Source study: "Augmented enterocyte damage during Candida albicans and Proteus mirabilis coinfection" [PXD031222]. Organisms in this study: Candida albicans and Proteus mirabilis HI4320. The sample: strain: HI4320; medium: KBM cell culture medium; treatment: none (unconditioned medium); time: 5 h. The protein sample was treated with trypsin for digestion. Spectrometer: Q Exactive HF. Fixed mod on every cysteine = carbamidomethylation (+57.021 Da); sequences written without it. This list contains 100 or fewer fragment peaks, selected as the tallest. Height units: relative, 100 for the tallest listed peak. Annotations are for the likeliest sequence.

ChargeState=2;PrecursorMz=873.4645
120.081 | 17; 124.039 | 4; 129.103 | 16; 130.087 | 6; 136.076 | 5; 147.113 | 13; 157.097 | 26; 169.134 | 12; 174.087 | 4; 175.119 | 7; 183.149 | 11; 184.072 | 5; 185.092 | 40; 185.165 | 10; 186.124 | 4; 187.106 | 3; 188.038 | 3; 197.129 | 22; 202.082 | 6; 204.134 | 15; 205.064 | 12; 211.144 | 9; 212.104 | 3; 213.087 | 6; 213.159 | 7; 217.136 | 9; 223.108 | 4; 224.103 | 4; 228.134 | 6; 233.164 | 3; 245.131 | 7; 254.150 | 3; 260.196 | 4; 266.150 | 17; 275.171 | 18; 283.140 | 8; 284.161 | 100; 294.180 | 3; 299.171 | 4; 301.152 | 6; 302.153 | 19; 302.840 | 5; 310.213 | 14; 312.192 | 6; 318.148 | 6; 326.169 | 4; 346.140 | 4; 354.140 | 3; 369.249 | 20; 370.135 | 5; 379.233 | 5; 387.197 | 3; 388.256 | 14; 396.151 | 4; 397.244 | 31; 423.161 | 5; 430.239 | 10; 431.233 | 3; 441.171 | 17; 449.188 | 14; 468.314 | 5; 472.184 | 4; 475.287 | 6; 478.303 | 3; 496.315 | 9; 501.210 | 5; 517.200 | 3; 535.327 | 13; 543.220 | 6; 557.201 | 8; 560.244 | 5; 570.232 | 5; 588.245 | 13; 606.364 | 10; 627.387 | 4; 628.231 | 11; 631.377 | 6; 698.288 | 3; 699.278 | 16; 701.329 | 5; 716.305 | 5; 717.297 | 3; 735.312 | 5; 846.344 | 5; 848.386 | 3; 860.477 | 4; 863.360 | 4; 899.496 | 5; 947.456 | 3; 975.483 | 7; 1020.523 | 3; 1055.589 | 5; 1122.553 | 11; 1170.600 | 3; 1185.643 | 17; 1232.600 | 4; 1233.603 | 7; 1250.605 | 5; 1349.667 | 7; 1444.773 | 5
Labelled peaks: 147.113 [y1] | 204.134 [y2] | 275.171 [y3] | 388.256 [y4] | 535.327 [y5] | 606.364 [y6] | 975.483 [y11] | 1122.553 [y12] | 1250.605 [y13] | 1349.667 [y14] | 185.092 [b2] | 284.161 [b3] | 397.244 [b4] | 496.315 [b5] | 129.103 [y1-H2O] | 130.087 [y1-NH3] | 186.124 [y2-H2O] | 187.106 [y2-NH3] | 1232.600 [y13-H2O] | 1233.603 [y13-NH3] | 1444.773 [y15-H2O] | 266.150 [b3-H2O] | 379.233 [b4-H2O] | 478.303 [b5-H2O] | 157.097 [a2] | 369.249 [a4] | 169.134 [internal-PV-CO] | 185.165 [internal-VI-CO] | 197.129 [internal-PV] | 213.159 [internal-VI] | 228.134 [internal-VQ] | 310.213 [internal-PVI] | 120.081 [imm. F]
ID: SPVIVQFSN(-nh3)GGAAFIAGK 70%